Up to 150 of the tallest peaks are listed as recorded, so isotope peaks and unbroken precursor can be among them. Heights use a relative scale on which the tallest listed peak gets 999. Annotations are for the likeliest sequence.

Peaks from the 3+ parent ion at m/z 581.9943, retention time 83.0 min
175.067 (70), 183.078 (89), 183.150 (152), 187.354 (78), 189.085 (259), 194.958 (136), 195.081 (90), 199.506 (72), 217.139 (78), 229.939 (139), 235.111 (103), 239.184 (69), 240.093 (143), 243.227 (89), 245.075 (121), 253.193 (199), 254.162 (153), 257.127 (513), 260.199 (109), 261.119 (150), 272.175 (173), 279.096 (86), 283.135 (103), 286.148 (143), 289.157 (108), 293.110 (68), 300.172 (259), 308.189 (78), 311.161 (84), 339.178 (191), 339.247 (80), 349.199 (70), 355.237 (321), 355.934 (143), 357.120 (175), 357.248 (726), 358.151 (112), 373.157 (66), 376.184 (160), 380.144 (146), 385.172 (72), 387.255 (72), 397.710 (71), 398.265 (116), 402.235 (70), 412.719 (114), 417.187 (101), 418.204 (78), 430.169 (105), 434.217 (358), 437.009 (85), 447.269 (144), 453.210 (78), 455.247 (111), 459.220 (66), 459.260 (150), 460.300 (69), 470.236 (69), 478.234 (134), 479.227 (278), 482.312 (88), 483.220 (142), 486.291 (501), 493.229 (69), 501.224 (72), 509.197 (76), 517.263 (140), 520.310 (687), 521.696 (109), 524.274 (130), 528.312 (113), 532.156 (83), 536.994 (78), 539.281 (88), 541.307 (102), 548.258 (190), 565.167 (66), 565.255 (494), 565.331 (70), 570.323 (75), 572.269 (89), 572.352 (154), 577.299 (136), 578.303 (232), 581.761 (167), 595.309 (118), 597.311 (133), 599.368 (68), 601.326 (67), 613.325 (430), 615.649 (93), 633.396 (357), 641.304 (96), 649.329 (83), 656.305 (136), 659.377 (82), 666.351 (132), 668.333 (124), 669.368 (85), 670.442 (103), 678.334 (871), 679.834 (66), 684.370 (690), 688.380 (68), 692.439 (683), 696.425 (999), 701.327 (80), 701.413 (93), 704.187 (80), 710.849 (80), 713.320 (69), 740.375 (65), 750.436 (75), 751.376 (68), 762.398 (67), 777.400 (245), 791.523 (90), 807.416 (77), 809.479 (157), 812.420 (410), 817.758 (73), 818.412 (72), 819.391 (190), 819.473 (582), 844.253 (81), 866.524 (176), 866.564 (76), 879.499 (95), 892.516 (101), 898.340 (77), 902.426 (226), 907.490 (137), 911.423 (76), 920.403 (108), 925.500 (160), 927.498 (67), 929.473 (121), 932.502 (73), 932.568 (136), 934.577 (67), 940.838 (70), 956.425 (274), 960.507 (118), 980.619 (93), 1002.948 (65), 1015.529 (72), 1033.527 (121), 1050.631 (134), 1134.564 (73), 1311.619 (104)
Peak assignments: y2 = 260.199, y3 = 357.248, y4 = 520.310, y5 = 633.396, y6 = 819.473, y7 = 932.568, b2 = 257.127, b6 = 613.325, b7 = 684.370, b8 = 812.420, b9 = 925.500, b2-17 = 240.093, b6-18 = 595.309, b7-18 = 666.351, b9-18 = 907.490, int(QLWI) = 541.307
Leading candidate: QQVGTVAQLWIYPIK [firm]
Modifications: none
Molecular formula: C83H130N20O21
Monoisotopic mass: 1742.9719 Da
Mass error: -6.2 ppm
Explained intensity: 23%
Bond coverage: 9 of 14
Protein match: RCG20363, isoform CRA_a (Mtarc1, A6JGP5)
Taxon: Rattus norvegicus
Observed mass: 1742.961 Da
Order taken from the database: V3-V6, I14-K15

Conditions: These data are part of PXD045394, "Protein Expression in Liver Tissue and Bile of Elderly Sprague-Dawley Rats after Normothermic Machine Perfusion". Material from Rattus norvegicus was analysed. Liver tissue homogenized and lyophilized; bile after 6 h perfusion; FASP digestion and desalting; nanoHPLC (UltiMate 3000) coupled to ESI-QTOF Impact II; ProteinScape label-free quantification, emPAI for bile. Experimental condition: strain: Sprague-Dawley; material: liver tissue. The digesting enzyme was trypsin. The mass spectrometer used for acquisition was impact II.